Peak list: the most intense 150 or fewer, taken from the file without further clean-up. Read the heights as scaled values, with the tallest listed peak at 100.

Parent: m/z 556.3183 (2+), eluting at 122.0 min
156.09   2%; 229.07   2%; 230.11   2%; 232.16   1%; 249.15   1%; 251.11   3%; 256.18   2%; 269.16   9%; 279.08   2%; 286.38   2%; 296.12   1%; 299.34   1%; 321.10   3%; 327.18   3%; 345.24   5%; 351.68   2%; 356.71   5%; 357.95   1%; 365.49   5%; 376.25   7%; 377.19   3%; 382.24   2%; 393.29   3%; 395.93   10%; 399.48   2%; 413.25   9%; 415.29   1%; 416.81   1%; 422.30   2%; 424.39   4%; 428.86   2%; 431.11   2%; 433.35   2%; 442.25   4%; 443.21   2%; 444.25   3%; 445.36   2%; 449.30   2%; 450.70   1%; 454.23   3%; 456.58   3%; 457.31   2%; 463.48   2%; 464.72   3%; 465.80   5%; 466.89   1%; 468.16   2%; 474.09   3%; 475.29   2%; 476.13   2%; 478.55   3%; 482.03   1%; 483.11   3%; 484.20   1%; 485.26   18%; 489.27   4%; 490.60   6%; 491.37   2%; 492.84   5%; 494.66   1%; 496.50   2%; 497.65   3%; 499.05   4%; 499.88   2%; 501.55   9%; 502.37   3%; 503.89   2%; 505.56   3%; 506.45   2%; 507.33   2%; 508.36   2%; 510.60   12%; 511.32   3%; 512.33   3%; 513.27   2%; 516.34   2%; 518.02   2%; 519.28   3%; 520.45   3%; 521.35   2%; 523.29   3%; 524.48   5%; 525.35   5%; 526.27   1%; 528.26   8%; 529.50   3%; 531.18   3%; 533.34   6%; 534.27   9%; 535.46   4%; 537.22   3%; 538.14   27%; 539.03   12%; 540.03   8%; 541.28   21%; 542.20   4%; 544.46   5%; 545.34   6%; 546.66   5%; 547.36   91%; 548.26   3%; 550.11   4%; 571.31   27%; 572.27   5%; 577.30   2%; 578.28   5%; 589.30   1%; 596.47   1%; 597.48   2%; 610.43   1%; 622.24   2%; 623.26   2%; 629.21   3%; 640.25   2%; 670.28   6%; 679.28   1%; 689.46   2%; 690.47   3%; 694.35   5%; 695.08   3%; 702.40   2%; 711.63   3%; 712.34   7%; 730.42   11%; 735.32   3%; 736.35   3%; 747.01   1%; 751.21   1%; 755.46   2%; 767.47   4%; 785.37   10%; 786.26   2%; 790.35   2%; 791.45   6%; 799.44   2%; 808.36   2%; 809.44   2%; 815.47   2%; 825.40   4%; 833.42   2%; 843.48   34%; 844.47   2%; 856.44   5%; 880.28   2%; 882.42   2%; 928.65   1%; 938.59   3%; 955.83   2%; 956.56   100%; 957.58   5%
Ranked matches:
#1 [+229.1629]-DVGAGTLLH (confidence 99%)
Chemical formula: C46[13C]4H83N12[15N]O15
Matched intensity: 36%
Bond coverage: 5 of 8
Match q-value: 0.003
Observed mass: 1110.622 Da
Annotation:
y1 156.09
y2-H2O 251.11
y2 269.16
b1 345.24
y3 382.24
b2 444.25
p-H2O++ 547.36
b6-H2O 712.34
b6 730.42
y8 767.47
b7 843.48
b7 13C 844.47
b8-H2O 938.59
b8 956.56
b8 13C 957.58

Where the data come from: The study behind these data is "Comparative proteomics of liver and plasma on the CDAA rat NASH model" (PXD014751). Organism: Rattus norvegicus. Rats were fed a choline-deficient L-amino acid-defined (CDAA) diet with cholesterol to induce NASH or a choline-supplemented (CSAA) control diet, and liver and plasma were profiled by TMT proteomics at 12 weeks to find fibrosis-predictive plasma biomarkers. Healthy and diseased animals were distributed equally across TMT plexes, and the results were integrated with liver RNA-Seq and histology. Conditions of this sample: strain: Han Wistar (RjHan:WI); time: 12 weeks on diet; diet: CDAA and CSAA animals mixed in one TMT plex. The protease used was trypsin. How were the spectra acquired? On Orbitrap Fusion Lumos, using CID. Low-resolution MS/MS; allow 0.5 m/z on fragment masses.